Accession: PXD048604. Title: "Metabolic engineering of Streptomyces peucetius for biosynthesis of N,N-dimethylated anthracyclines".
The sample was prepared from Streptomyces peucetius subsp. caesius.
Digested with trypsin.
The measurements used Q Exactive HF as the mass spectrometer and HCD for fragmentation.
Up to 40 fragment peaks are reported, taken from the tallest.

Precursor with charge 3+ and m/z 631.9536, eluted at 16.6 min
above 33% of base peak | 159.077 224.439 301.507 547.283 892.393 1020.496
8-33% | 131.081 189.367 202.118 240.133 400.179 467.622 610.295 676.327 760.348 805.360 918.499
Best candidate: TGTDDGQAQKSEETAAER
Confidence: 90%
Mods: none; Chemical formula: C73H120N24O35; Calculated mass: 1892.8348 Da; Mass error: +2.2 ppm; Intensity explained: 53%; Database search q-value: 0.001
Annotated peaks: y8+ (892.393) | y9+ (1020.496) | b2+ (159.077) | y5+ (547.283) | y14++ (760.348) | y7+ (805.360) | y6+ (676.327) | a2+ (131.081) | y11++ (610.295)